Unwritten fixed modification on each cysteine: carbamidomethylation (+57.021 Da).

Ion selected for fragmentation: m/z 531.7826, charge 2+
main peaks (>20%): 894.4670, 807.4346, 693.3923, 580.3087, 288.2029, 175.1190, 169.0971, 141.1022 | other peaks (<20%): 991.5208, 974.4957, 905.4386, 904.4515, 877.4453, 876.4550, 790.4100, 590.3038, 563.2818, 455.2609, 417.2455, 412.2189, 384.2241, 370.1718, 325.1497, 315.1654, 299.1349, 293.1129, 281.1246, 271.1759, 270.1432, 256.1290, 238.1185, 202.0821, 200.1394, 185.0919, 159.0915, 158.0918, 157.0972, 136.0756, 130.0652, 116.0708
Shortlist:
1) APSNIYEIR: 0.99
Modified residues: none | Elemental formula: C47H75N13O15 | Theoretical neutral mass: 1061.5506 Da | Error: +0.1 ppm | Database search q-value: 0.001 | Organism: Spodoptera frugiperda | Residues whose order the peaks leave open: none
Fragment annotation: imm(Y) (136.08); a2+ (141.10); internal PS-CO (157.10); y1-NH3+ (158.09); b2+ (169.10); y1+ (175.12); internal PS (185.09); internal SN (202.08); b3-H2O+ (238.12); b3+ (256.13); y2-NH3+ (271.18); internal PSN-H2O (281.12); y2+ (288.20); internal YE (293.11); internal PSN (299.13); internal SNI (315.17); b4+ (370.17); internal PSNI (412.22); y3+ (417.25); y4-NH3+ (563.28); y4+ (580.31); y5+ (693.39); y6-NH3+ (790.41); y6+ (807.43); y7-H2O+ (876.46); y7-NH3+ (877.45); y7+ (894.47); y8-NH3+ (974.50); y8+ (991.52)

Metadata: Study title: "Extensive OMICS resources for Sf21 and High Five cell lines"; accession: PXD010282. Organisms in this study: Spodoptera frugiperda and Trichoplusia ni. The sample: strain: Sf21; material: cells; extract: tryptic peptides, high pH reversed-phase prefractionated; method: MaxQuant Andromeda peak list, HCD FTMS. The protease here was trypsin. The software merged each recognised isotope cluster into one peak at charge 1.